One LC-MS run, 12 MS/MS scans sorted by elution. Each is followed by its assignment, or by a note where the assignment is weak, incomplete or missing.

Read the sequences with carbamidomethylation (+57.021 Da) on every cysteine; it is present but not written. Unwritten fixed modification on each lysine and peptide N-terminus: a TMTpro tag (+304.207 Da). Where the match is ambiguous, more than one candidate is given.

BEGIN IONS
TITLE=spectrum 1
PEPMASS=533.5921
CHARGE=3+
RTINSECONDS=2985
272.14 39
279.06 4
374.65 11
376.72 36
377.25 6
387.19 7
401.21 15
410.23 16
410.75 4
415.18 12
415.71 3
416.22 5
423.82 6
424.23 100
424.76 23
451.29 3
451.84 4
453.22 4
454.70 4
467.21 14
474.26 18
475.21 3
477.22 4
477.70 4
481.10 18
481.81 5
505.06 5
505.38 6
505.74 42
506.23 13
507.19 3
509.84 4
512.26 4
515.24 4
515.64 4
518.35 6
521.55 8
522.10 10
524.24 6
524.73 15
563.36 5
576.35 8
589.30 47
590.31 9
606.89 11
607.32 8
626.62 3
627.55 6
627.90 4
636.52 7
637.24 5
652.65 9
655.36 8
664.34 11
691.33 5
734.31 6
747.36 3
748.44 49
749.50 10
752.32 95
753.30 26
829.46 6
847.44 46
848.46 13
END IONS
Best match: N[Deamidated]GVDGVYDSDPR (98%)
Neutral mass: 1597.754 Da | Residues whose order the peaks leave open: N1-G2, P11-R12
Identified fragments:
272.14: y2
387.19: y3
474.26: y4
589.30: y5
752.32: y6
376.72: y6^2
454.70: y8^2
512.26: y9^2
477.22: b2
576.35: b3
691.33: b4
748.44: b5
847.44: b6
424.23: b6^2
505.74: b7^2
606.89: b9^2
664.34: b10^2
829.46: b6-H2O
475.21: y4+i
749.50: b5+i
753.30: y6+i
848.46: b6+i

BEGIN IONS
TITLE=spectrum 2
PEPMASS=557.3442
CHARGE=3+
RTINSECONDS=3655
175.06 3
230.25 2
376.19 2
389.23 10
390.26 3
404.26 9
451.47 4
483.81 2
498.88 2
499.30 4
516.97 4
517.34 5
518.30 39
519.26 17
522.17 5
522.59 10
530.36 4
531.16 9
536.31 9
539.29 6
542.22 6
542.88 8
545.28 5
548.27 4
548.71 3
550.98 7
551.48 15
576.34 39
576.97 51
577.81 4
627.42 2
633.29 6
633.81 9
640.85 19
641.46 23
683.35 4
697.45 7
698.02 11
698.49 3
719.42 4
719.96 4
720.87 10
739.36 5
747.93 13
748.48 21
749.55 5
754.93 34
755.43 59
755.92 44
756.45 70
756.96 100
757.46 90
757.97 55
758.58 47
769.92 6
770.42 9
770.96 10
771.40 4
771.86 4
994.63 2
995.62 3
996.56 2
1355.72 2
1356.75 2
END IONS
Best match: VLSKDELTR as its M+1 isotope (99%)
Neutral mass: 1669.011 Da (M+1 peak) | Residues whose order the peaks leave open: S3-D5
Identified fragments:
175.06: y1
389.23: y3
518.30: y4
576.97: y7^2
633.81: y8^2
404.26: b1
517.34: b2
640.85: b6^2
697.45: b7^2
747.93: b8^2
499.30: b2-H2O
576.34: b5^2 or a3
390.26: y3+i
519.26: y4+i

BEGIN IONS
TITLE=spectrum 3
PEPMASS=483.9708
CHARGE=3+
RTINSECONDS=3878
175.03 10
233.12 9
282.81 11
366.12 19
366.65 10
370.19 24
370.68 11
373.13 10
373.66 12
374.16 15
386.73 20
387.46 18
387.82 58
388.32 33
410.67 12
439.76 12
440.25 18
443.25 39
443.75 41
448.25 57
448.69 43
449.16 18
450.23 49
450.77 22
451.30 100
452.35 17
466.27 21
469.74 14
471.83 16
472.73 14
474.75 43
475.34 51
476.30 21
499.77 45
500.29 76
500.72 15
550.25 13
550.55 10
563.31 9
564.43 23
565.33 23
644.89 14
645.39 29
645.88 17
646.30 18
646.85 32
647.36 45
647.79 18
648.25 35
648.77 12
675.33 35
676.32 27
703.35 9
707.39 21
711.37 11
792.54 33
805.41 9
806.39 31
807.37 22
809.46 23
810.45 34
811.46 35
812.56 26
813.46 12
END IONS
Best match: GSPEPLLK as its M+1 isotope (99%)
Neutral mass: 1448.891 Da (M+1 peak) | Residues whose order the peaks leave open: G1-E4
Identified fragments:
451.30: y1
564.43: y2
282.81: y2^2
387.82: y4^2
675.33: b4
386.73: b5^2
443.25: b6^2
500.29: b7^2

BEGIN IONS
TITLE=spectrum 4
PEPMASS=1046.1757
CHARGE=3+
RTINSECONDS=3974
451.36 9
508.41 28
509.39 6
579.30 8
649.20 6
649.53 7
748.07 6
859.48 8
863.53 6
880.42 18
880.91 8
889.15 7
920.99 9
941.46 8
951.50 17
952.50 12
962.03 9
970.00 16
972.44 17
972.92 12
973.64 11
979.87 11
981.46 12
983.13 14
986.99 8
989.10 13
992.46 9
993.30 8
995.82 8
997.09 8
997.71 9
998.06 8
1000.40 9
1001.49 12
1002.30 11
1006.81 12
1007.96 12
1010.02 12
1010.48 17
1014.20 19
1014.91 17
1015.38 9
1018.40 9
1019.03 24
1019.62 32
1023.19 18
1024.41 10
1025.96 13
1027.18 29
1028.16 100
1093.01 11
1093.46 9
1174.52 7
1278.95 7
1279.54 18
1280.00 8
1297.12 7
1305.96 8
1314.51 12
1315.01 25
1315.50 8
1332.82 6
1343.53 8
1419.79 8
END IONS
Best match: SQEPLLDSGTSTYDEEGAADDAAGK as its M+1 isotope (99%)
Neutral mass: 3135.505 Da (M+1 peak) | Residues whose order the peaks leave open: S1-E3, P4-L5, L6-S8, G9-T10, T12-A18, D20-A22
Identified fragments:
451.36: y1
508.41: y2
579.30: y3
880.42: y6
951.50: y7
981.46: y17^2
649.53: b3
859.48: b5
1174.52: b8
1332.82: b10
1419.79: b11
1093.01: b18^2
1279.54: b22^2
863.53: y6-NH3
1019.62: b16-H2O^2
972.44: b6 or y17-H2O^2
509.39: y2+i
952.50: y7+i

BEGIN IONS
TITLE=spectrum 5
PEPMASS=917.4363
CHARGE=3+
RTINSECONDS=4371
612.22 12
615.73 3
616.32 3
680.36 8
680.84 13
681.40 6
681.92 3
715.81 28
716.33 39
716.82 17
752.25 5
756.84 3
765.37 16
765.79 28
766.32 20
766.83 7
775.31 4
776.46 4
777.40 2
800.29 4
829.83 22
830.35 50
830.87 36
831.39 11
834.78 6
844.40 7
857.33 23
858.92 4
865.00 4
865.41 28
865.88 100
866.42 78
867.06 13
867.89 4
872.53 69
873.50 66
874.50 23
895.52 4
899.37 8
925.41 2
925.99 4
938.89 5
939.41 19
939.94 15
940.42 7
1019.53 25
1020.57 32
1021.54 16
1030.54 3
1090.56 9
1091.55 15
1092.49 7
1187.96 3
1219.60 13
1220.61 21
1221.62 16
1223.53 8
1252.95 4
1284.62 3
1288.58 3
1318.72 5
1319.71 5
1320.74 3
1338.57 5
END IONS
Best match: EHQSDEAEEAVEAFPGTLEEAR as its M+2 isotope (90%)
Neutral mass: 2749.287 Da (M+2 peak) | Residues whose order the peaks leave open: E1-E6, A7-E9, G16-R22
Identified fragments:
775.31: y7
872.53: y8
1019.53: y9
1090.56: y10
1219.60: y11
1318.72: y12
1030.54: b6
680.36: b9^2
715.81: b10^2
765.79: b11^2
830.35: b12^2
865.88: b13^2
939.41: b14^2
1319.71: y12+i

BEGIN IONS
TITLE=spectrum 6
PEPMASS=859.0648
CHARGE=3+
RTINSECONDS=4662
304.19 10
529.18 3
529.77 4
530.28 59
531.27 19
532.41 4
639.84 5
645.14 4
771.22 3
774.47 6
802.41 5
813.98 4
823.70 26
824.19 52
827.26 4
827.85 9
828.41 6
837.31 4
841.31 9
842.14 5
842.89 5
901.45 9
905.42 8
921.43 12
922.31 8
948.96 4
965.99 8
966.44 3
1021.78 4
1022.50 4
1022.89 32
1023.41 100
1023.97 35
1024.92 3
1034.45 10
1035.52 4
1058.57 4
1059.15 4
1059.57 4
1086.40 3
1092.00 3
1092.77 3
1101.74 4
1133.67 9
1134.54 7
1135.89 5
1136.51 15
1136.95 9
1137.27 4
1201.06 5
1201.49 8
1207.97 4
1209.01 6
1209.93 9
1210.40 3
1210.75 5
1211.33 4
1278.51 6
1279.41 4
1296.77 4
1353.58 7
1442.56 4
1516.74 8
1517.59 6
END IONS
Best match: VEWGEEVYGYHFEDPEER as its M+1 isotope (99%)
Neutral mass: 2574.173 Da (M+1 peak) | Residues whose order the peaks leave open: V1-E5, E13-D14, P15-E16, E17-R18
Identified fragments:
304.19: y2
530.28: y4
774.47: y6
921.43: y7
1058.57: y8
529.77: y8^2
1278.51: y10
639.84: y10^2
905.42: b5
1034.45: b6
1133.67: b7
1296.77: b8
1353.58: b9
1516.74: b10
827.85: b11^2
1023.41: b14^2
1136.51: b16^2
531.27: y4+i
922.31: y7+i
1035.52: b6+i
1134.54: b7+i
1279.41: y10+i
1517.59: b10+i

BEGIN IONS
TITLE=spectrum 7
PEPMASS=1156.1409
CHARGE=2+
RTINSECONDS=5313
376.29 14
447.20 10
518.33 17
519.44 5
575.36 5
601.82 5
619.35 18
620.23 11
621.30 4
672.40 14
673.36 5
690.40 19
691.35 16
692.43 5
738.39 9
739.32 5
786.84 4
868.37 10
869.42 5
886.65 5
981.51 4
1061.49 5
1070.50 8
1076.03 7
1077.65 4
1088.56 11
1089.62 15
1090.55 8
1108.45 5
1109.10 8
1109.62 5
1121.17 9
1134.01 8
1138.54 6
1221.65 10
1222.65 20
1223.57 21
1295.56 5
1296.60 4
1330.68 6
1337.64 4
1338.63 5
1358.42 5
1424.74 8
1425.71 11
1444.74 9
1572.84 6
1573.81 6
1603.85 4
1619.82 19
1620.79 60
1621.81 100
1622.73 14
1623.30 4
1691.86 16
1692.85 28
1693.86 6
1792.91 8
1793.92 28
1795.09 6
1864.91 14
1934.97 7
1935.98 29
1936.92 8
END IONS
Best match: AAATAPVSDLQ[Deamidated]IEYSLISR as its M+1 isotope (90%)
Neutral mass: 2310.267 Da (M+1 peak) | Residues whose order the peaks leave open: P6-V7, I12-E13, S15-L16, I17-R19
Identified fragments:
575.36: y5
738.39: y6
1109.62: y9
1222.65: y10
1337.64: y11
1424.74: y12
1620.79: y14
1691.86: y15
1792.91: y16
1934.97: y18
376.29: b1
447.20: b2
518.33: b3
619.35: b4
690.40: b5
886.65: b7
1088.56: b9
1330.68: b11
1572.84: b13
1935.98: b16
1603.85: y14-NH3
672.40: b5-H2O
868.37: b7-H2O
1070.50: b9-H2O
1425.71: b12-H2O
519.44: b3+i
739.32: y6+i
869.42: b7-H2O+i
1573.81: b13+i
1936.92: b16+i

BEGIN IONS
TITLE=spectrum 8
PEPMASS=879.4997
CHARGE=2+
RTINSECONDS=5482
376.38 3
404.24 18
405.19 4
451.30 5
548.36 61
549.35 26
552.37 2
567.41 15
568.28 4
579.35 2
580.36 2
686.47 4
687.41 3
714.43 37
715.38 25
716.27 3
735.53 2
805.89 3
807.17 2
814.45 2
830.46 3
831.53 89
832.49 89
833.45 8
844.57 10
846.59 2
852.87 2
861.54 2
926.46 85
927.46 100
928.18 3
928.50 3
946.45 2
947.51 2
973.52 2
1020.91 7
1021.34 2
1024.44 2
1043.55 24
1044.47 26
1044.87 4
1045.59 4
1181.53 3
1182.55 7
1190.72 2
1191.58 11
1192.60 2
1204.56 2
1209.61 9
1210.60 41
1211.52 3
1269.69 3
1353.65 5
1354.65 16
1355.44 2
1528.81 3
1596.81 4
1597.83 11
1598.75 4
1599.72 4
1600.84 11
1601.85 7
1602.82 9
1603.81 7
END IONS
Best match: VYFPDPWPK as its M+1 isotope (99%)
Neutral mass: 1756.985 Da (M+1 peak) | Residues whose order the peaks leave open: P4-D5, P6-W7
Identified fragments:
451.30: y1
548.36: y2
831.53: y4
1043.55: y6
1190.72: y7
1353.65: y8
404.24: b1
567.41: b2
714.43: b3
926.46: b5
1209.61: b7
814.45: y4-NH3
1191.58: b7-H2O
376.38: a1
686.47: a3
1181.53: a7
405.19: b1+i
568.28: b2+i

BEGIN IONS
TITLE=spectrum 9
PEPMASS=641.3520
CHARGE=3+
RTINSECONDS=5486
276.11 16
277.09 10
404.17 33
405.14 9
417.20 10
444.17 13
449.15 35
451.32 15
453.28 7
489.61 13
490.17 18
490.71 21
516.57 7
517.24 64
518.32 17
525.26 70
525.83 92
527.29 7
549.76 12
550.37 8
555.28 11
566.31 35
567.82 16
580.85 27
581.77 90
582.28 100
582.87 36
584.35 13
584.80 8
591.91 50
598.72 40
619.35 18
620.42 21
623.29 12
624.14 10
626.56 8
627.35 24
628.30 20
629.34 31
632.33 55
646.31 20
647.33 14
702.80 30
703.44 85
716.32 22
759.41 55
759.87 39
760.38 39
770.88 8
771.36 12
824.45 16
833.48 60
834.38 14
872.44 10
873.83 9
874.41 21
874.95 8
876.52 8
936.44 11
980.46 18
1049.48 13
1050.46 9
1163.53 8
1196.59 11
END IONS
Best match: LAEACEALLELQTR as its M+1 isotope (90%)
Neutral mass: 1921.034 Da (M+1 peak) | Residues whose order the peaks leave open: L1-A7
Identified fragments:
276.11: y2
404.17: y3
517.24: y4
646.31: y5
759.41: y6
872.44: y7
1049.48: b7
525.26: b7^2
582.28: b8^2
702.80: b10^2
759.87: b11^2
874.41: b13^2
629.34: b9-H2O^2 or y5-NH3
405.14: y3+i
518.32: y4+i
1050.46: b7+i

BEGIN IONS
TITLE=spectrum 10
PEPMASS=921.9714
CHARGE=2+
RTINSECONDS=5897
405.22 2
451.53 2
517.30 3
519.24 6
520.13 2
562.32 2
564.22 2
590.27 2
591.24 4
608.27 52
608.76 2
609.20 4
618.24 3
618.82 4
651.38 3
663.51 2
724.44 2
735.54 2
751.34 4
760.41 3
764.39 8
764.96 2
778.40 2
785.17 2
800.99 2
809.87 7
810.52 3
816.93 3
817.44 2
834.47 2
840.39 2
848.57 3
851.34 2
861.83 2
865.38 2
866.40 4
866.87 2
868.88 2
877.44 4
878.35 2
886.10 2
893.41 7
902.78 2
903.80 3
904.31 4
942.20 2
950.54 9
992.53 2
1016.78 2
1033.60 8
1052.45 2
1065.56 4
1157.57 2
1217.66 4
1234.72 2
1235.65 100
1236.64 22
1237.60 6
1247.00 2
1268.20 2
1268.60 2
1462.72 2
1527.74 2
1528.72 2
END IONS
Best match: FASLQVDGLPCFNA (80%)
Neutral mass: 1841.928 Da
Identified fragments:
608.27: y5
778.40: y7
893.41: y8
851.34: b5
950.54: b6
1065.56: b7
1235.65: b9
591.24: y5-NH3
760.41: y7-H2O
834.47: b5-NH3
1217.66: b9-H2O
1236.64: b9+i

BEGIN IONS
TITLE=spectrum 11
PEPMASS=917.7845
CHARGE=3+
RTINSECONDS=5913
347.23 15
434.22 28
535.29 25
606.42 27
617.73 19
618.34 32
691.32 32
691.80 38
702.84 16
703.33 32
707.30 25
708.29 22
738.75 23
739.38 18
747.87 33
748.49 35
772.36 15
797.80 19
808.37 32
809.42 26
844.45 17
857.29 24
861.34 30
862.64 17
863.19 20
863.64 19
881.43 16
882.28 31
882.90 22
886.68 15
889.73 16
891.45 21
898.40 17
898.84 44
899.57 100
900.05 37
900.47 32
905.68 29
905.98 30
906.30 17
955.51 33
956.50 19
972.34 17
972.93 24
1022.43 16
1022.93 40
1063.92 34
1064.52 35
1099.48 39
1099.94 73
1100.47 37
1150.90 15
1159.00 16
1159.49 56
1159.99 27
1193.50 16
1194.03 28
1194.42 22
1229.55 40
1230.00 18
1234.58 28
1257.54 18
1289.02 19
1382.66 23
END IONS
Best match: TLDDLGDEAFIDDAFTTATSATR as its M+1 isotope (90%)
Neutral mass: 2750.332 Da (M+1 peak) | Residues whose order the peaks leave open: T1-A9, F10-I11, T17-A18, A21-T22
Identified fragments:
347.23: y3
434.22: y4
535.29: y5
707.30: y7
808.37: y8
955.51: y9
1234.58: b9
747.87: b11^2
863.19: b13^2
898.84: b14^2
972.34: b15^2
1022.93: b16^2
1159.49: b19^2
1289.02: b22^2
844.45: b5-H2O
1063.92: b17-H2O^2
1099.48: b18-H2O^2
606.42: y6 or a3
956.50: y9+i

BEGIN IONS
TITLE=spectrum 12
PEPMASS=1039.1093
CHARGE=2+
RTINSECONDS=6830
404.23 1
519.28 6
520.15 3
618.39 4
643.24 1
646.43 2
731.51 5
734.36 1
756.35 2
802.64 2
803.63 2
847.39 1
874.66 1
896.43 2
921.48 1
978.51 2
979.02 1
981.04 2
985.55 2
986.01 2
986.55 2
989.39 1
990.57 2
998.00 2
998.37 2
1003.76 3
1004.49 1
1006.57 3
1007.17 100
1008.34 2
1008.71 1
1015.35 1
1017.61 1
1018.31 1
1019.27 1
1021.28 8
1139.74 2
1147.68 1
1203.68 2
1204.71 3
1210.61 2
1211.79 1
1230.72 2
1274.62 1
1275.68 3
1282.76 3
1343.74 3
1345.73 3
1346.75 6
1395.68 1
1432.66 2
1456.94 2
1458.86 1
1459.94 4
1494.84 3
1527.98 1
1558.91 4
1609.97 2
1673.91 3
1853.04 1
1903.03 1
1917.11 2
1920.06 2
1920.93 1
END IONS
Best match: VDVIAAGSLVLLAIM[Oxidation]DR as its M+1 isotope (90%)
Neutral mass: 2076.204 Da (M+1 peak) | Residues whose order the peaks leave open: V1-D2, G7-S8, L9-L11, L12-R17
Identified fragments:
734.36: y6
1203.68: y11
1345.73: y13
519.28: b2
618.39: b3
731.51: b4
1017.61: b8
520.15: b2+i

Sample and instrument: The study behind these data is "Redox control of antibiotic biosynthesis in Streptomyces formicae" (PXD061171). In terms of species, the sample is from Streptomyces formicae. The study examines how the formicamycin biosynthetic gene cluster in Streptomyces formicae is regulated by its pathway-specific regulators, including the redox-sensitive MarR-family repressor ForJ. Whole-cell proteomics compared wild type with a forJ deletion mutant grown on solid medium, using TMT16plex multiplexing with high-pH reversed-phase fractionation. Sample details: material: whole-cell biomass; medium: SFM agar; time: 5 days growth. The peptides result from digestion with trypsin. Instrument: Orbitrap Eclipse; fragmentation: CID. Fragment tolerance: 0.5 m/z.